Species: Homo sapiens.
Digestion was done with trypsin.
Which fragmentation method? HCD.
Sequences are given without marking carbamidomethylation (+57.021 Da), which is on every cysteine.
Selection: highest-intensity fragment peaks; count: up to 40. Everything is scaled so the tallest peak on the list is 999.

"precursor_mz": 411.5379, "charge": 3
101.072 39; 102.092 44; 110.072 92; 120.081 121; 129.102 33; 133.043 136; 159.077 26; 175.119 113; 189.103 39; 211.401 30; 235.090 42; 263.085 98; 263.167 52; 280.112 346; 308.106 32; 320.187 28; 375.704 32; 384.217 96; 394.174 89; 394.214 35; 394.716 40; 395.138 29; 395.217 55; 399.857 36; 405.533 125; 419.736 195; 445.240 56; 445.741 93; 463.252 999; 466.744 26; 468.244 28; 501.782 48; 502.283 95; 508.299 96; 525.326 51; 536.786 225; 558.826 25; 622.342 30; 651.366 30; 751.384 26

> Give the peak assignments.
y1 +R = 175.119, y4 +PPR = 525.326, y4++ = 263.167, y5++ +N = 320.187, y6++ +Q = 384.217, y7++ +A = 419.736, y8++ +S = 463.252, y9++ +F = 536.786, b2 +CF = 308.106, b3 +S = 395.138, y4-NH3 = 508.299, y5-NH3 = 622.342, y6-NH3++ = 375.704, a1 = 133.043, a2 = 280.112, parent-H2O+++ = 405.533, internal-SA = 159.077, imm Q = 101.072, imm F = 120.081

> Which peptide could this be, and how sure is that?
CFSAQNPPRR
Confidence: almost certain